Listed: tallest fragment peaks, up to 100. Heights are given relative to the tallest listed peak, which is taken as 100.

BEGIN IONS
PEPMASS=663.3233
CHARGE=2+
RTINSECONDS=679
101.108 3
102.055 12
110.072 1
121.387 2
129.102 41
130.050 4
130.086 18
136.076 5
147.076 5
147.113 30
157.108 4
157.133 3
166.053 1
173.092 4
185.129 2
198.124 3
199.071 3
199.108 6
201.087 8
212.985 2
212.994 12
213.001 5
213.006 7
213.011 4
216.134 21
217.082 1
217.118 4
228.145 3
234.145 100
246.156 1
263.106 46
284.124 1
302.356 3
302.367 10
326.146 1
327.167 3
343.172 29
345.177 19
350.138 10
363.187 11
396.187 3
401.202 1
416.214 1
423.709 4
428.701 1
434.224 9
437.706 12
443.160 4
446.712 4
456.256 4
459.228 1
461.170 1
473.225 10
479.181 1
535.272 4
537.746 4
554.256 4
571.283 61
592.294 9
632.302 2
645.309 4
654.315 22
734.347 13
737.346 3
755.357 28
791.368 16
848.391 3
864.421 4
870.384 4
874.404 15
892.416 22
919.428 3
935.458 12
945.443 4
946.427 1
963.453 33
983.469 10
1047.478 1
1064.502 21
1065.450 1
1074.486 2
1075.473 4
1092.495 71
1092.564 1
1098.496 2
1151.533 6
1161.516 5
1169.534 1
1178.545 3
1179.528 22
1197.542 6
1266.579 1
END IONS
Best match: RADIDYGTAESK (0.99)
Mods: none
Formula: C55H88N16O22
Calculated monoisotopic mass: 1324.6259 Da
Precursor mass error: +4.6 ppm
Share of listed intensity explained: 81%
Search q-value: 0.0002
Protein: Small ribosomal subunit protein uS3 (rpsC, Q5ZYN7)
Residues: 178-189
Taxon: Legionella pneumophila
Neutral mass: 1324.632 Da
Fragment ions:
y2+ 234.145
b10+ 1092.495
b5+ 571.283
y1-H2O+ 129.102
b9+ 963.453
y1+ 147.113
b3+ 343.172
y7+ 755.357
p-H2O++ 654.315
b11+ 1179.528
b8+ 892.416
y2-H2O+ 216.134
a10+ 1064.502
y3-H2O+ 345.177
y1-NH3+ 130.086
b7+ 791.368
b8-H2O+ 874.404
b6+ 734.347
a9+ 935.458
E immonium 102.055
b8-H2O++ 437.706
y3+ 363.187
y9+ 983.469
b9-H2O++ 473.225
y4+ 434.224
y6+ 592.294
internal-AE 201.087
a11+ 1151.533
b11-H2O+ 1161.516
Y immonium 136.076
b5-NH3+ 554.256
a8+ 864.421
y5+ 535.272
y8+ 870.384
b10-NH3+ 1075.473
b10-H2O++ 537.746
b4+ 456.256
b9-H2O+ 945.443
b8++ 446.712
internal-TA 173.092
y2-NH3+ 217.118
b7++ 396.187
b2+ 228.145
K immonium 101.108
y7-H2O+ 737.346
internal-ES-H2O 199.071
b10-H2O+ 1074.486
y10+ 1098.496
internal-ES 217.082
b9-NH3+ 946.427
y11+ 1169.534
y4-H2O+ 416.214
b3-NH3+ 326.146

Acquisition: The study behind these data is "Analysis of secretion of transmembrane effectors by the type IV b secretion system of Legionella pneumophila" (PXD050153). In terms of species, the sample is from Legionella pneumophila. Protease used: trypsin. Spectra were acquired by HCD fragmentation; the instrument was Q Exactive.